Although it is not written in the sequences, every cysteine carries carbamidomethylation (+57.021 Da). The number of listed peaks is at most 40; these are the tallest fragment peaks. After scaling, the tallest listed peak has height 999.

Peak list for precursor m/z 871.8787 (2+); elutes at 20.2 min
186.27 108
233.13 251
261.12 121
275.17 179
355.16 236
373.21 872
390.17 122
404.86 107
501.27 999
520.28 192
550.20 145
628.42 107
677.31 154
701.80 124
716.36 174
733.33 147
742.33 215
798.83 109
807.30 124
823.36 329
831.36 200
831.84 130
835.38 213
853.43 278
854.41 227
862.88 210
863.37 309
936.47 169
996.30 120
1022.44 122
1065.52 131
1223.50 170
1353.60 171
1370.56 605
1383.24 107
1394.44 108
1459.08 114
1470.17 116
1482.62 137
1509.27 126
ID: PYECQECGKAFPEK
Confidence in the match: 99%
Modifications: only the fixed ones | Elemental formula: C75H111N19O25S2 | Error: -0.7 ppm | Cleavages seen: 9 of 13 | Measured neutral mass: 1741.743 Da
Labelled peaks: 373.21 is y3; 1370.56 is b11; 823.36 is y13++; 863.37 is parent-NH3++; 233.13 is a2; 862.88 is parent-H2O++; 520.28 is y4; 1353.60 is y11; 1223.50 is b10; 936.47 is y8; 677.31 is y11++; 550.20 is b4; 1482.62 is y12; 1065.52 is y9; 807.30 is b6; 390.17 is b3; 261.12 is b2; 798.83 is b13++

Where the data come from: Conditions of this sample: run type: standard. Method used for fragmentation: HCD. No biological sample was used; the peptides were synthesised.